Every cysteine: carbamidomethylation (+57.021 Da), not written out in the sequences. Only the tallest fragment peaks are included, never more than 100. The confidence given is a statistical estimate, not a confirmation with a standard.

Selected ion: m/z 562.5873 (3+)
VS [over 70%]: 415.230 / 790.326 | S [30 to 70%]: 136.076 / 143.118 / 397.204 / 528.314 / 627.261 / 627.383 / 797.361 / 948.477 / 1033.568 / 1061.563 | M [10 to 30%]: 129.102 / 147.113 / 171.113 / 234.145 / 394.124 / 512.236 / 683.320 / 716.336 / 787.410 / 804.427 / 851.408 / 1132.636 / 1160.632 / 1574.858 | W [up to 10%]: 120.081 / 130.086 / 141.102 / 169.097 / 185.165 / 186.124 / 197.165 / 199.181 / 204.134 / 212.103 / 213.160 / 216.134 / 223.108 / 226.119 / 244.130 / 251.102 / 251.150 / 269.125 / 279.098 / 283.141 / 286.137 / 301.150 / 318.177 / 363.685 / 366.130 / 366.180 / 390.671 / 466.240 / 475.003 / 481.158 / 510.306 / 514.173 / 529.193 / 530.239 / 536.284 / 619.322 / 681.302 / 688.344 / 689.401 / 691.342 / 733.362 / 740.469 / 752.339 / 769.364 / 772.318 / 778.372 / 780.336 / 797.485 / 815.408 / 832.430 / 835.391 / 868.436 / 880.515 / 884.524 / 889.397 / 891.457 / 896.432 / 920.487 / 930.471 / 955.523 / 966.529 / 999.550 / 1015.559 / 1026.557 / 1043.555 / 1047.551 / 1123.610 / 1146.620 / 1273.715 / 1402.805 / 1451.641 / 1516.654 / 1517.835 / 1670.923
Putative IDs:
1) GILHDM(+15.99)NVYDDYSK (confidence 99%)
Monoisotopic mass: 1684.7403 Da | Mass error: -0.1 ppm | Bonds covered: 10 of 13 | Taxon: Candidatus Nitrosocaldus | Precursor neutral mass: 1684.740 Da | Order taken from the database: G1-I2, L3-D5
Explained peaks:
129.102 → y1-H2O
130.086 → y1-NH3
136.076 → Y immonium
143.118 → a2
147.113 → y1
171.113 → b2
216.134 → y2-H2O
234.145 → y2
366.130 → internal DYS
366.180 → internal LHD
390.671 → b7-NH3++
394.124 → internal YDD
397.204 → y3
481.158 → internal DDYS
512.236 → y4
514.173 → internal HDM(+15.99)N
536.284 → b5
619.322 → b6-CH4SO
627.261 → y5
683.320 → b6
733.362 → b7-CH4SO
769.364 → a7
772.318 → y6-H2O
780.336 → b7-NH3
790.326 → y6
797.361 → b7
832.430 → b8-CH4SO
868.436 → a8
889.397 → y7
896.432 → b8
1451.641 → y12-CH4SO

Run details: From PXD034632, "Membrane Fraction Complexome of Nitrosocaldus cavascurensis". Organism: Candidatus Nitrosocaldus cavascurensis. Recorded for this sample: material: cell membrane fraction; medium: freshwater medium with 1 mM ammonium chloride and 1 mM pyruvate; setting: bioreactor batch culture at 68 °C, pH 7.0; extract: n-dodecyl-beta-D-maltoside solubilized membrane proteins, blue-native PAGE gel bands. The protein sample was treated with trypsin for digestion. Mass spectrometer: Q Exactive HF. Charge deconvolution was applied to those fragments whose charge was readable.